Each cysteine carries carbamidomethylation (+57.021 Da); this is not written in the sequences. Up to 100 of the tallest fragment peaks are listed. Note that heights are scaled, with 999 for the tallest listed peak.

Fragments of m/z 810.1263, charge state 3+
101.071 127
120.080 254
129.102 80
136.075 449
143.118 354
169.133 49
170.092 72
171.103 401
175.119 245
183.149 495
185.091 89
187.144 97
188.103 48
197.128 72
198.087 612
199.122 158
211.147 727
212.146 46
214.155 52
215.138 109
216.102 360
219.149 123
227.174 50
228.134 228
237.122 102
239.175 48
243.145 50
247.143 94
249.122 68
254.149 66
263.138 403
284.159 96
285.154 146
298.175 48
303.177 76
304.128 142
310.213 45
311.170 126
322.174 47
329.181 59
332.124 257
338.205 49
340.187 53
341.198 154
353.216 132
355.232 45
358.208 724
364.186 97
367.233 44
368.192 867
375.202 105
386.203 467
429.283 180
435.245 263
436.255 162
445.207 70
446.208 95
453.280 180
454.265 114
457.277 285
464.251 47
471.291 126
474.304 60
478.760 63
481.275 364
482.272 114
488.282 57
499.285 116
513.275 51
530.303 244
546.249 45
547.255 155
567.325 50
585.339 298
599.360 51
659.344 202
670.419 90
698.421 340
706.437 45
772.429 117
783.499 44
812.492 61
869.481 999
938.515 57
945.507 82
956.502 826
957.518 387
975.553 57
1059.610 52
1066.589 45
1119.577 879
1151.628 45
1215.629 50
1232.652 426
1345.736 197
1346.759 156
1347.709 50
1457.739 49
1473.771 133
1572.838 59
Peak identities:
175.119	y1
303.177	y2
530.303	y4
659.344	y5
772.429	y6
869.481	y7
435.245	y7²⁺
478.760	y8²⁺
1119.577	y9
1232.652	y10
1345.736	y11
285.154	b3
386.203	b4
499.285	b5
513.275	y4-NH3
1215.629	y10-NH3
368.192	b4-H2O
481.275	b5-H2O
1066.589	b10-NH3
143.118	a2
358.208	a4
471.291	a5
185.091	int(SP)
187.144	int(TI-CO)
197.128	int(TI-H2O)
215.138	int(TI)
219.149	int(FV-CO)
227.174	int(LL)
228.134	int(LN)
247.143	int(FV)
298.175	int(SPI)
311.170	int(LNT-H2O)
322.174	int(PIE-H2O)
329.181	int(LNT)
340.187	int(PIE)
355.232	int(QLL)
364.186	int(LYS)
375.202	int(FVQ)
457.277	int(PLFV)
488.282	int(LFVQ)
585.339	int(PLFVQ)
698.421	int(PLFVQL)
101.071	imm(Q)
120.080	imm(F)
136.075	imm(Y)
Candidates:
#1 GLNTIPLFVQLLYSPIENIQR: firm
PTMs: none | Precursor mass error: +1.8 ppm | Cleavages seen: 13 of 20 | From protein: Catenin beta-1 (CTNNB1, P35222) | Location: 592-612 | Species: Homo sapiens | Stretches of unproven order: G1-N3, P6-Q10, N18-I19

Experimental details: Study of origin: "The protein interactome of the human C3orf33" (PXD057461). The sample analysed here came from Homo sapiens. Sample conditions: strain: U2OS; material: cells; genotype: stable expression of 3xFlag-tagged C3orf33; treatment: anti-Flag affinity purification; medium: DMEM high glucose with 10% FBS; extract: anti-Flag bead eluate (3xFlag peptide competition). The protein sample was treated with trypsin for digestion. What were the spectra measured on? Q Exactive.